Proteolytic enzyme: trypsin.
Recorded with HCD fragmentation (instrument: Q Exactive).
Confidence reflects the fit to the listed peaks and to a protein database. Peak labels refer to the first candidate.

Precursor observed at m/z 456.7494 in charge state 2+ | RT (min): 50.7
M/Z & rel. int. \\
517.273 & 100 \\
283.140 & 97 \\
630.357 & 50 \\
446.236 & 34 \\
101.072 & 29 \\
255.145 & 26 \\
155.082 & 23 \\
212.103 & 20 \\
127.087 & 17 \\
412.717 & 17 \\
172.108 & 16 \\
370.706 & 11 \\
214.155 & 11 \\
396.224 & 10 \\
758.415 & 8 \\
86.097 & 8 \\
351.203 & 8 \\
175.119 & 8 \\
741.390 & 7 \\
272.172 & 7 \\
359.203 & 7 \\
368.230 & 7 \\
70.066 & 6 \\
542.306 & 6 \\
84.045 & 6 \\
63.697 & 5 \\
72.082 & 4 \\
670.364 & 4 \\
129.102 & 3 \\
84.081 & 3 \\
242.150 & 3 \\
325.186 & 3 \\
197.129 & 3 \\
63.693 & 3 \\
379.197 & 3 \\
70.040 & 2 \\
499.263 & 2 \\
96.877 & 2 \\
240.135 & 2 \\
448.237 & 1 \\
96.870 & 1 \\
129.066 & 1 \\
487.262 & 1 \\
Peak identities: y1 at 175.119 | y2 at 272.172 | y3 at 359.203 | y4 at 446.236 | y5 at 517.273 | y6 at 630.357 | y7 at 758.415 | b2 at 155.082 | b3 at 283.140 | b4 at 396.224 | y5-H2O at 499.263 | y7-NH3 at 741.390 | y7-H2O++ at 370.706 | b4-NH3 at 379.197 | a2 at 127.087 | a3 at 255.145 | a4 at 368.230 | prec-NH3++ at 448.237 | int. QI-CO at 214.155 | int. QI at 242.150 | imm(P) at 70.066 | imm(Q-NH3) at 84.045 | imm(L/I) at 86.097 | imm(Q) at 101.072
Proposed sequence: (+26)-AGQIASSPR (probable)
Modified residues: an acetaldehyde adduct on the N-terminus
Calculated monoisotopic mass: 911.4825 Da
Explained intensity: 82%
Backbone bonds with an ion: 7 of 8
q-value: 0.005
Residues whose order the peaks leave open: A1-G2